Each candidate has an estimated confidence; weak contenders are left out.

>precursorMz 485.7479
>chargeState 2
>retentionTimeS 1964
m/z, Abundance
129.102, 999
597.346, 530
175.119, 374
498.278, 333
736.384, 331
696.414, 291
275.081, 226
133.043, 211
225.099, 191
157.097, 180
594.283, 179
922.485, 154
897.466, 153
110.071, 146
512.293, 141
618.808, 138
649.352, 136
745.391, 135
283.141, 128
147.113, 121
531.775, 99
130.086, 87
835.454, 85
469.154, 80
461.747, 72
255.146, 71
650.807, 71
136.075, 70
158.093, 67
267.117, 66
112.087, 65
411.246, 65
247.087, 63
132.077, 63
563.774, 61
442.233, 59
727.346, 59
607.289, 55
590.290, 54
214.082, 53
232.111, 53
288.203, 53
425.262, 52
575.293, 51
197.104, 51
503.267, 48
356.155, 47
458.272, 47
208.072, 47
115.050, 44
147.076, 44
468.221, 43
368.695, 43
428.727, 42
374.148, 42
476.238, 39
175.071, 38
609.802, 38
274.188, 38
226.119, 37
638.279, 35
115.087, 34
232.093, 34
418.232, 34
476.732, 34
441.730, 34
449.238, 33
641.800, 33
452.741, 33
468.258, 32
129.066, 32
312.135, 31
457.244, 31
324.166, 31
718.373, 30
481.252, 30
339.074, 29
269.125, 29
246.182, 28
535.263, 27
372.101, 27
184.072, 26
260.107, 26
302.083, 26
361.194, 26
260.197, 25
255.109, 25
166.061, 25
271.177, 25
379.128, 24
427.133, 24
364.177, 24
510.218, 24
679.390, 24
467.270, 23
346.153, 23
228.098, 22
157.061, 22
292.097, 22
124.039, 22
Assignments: imm(H) (110.071); imm(R-NH3) (112.087); b2+ (115.050); imm(C(cam)) (133.043); y1-NH3+ (158.093); y1+ (175.119); a3+ (247.087); y2+ (274.188); b3+ (275.081); internal-VSH (324.166); a4+ (346.153); b4+ (374.148); y3+ (411.246); y7++ (428.727); y4-NH3+ (481.252); y4+ (498.278); y5+ (597.346); y6-NH3+ (679.390); y6+ (696.414)
Rank 1: GGC(cam)VVSHVR
Chance of being right: 99%
Intensity explained: 31% | Bond coverage: 7 of 8 | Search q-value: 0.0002 | Protein's organism: Dehalobacter restrictus | Observed mass: 969.481 Da | Residues whose order the peaks leave open: none
Probably co-isolated: GVSSGM(ox)SVSHSHIR (3+, m/z 486.24): b2+ (157.097); y2+ (288.203); y3+ (425.262); y4+ (512.293); y5+ (649.352); y6+ (736.384); y7+ (835.454); y8+ (922.485)

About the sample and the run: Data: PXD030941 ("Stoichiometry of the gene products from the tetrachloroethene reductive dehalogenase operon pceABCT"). The specimen is from Dehalobacter restrictus. Enzymatic digestion was performed using trypsin. Instrument: Orbitrap Exploris 480; fragmentation: HCD.